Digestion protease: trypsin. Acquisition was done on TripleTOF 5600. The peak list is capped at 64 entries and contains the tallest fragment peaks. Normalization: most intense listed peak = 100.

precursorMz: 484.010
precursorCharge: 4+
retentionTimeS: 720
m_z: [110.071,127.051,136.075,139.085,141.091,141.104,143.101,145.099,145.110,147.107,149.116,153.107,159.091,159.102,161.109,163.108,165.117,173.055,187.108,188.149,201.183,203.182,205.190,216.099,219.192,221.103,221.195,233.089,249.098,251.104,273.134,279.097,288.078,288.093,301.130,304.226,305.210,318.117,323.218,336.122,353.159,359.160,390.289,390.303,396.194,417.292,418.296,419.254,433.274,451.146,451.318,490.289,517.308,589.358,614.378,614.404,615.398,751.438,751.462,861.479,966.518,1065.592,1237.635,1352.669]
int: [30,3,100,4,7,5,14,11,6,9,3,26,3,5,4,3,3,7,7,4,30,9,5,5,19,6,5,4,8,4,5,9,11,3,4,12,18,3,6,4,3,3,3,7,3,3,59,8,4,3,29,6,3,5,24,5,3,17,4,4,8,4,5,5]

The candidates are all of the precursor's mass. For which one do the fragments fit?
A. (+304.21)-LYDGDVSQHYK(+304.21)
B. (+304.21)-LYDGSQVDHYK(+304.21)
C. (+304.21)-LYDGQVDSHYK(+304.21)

Option A: (+304.21)-LYDGDVSQHYK(+304.21).

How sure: 0.99
Ion assignments: {"110.071": "H immonium", "136.075": "Y immonium", "173.055": "internal DG", "187.108": "internal VS", "251.104": "internal YD-CO", "273.134": "internal HY-CO", "279.097": "internal YD", "301.130": "internal HY", "305.210": "tag ion", "390.303": "a1", "418.296": "b1", "451.146": "internal YDGD", "451.318": "y1", "614.378": "y2", "751.438": "y3", "861.479": "y4-H2O", "966.518": "y5", "1065.592": "y6", "1237.635": "y8", "1352.669": "y9"}